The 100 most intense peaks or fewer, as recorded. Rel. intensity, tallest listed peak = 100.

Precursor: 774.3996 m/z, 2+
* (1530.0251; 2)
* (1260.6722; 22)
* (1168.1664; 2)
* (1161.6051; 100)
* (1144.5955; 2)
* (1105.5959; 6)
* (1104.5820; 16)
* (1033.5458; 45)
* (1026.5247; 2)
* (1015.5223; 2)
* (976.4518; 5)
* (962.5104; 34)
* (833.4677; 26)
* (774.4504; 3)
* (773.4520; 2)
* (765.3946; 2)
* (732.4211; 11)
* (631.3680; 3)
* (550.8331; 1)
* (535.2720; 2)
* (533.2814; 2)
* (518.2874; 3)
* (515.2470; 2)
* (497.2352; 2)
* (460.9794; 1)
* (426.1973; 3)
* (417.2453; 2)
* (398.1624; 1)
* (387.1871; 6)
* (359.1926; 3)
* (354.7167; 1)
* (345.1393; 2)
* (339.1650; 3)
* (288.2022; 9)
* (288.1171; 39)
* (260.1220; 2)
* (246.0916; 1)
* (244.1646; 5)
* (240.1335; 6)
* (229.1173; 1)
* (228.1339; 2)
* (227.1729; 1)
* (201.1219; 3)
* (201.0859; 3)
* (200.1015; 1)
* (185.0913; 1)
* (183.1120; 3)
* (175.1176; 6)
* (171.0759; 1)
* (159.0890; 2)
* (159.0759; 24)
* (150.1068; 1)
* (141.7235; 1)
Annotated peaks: 159.08 b2 | 175.12 y1 | 200.10 internal GAA | 201.09 internal AE | 201.12 internal EV-CO | 228.13 internal VGA | 229.12 internal EV | 260.12 a3 | 288.12 b3 | 288.20 y2 | 359.19 a4 | 387.19 b4 | 417.25 y3 | 426.20 b5-H2O | 497.24 b6-H2O | 515.25 b6 | 518.29 y4 | 631.37 y5 | 732.42 y6 | 765.39 parent-H2O++ | 833.47 y7 | 962.51 y8 | 1033.55 y9 | 1104.58 y10 | 1161.61 y11 | 1260.67 y12
Candidate: SAEVGAAETTLTELR
Estimated confidence: 99%
Modified residues: none; Precursor mass error: +0.5 ppm; Explained intensity: 86%; Bond coverage: 13 of 14; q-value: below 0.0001; Protein match: Keratin, type I cytoskeletal 18 (KRT18, P05783); Location: 286-300; Peptide ends: one end was not made by the enzyme; Order not fixed by the main ion series: S1-A2

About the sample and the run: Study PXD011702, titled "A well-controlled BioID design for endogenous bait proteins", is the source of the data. Organism: Homo sapiens. Protease for the digest: trypsin. Recorded on Q Exactive. Fragment peaks have been charge-reduced to 1+ wherever their charge could be determined.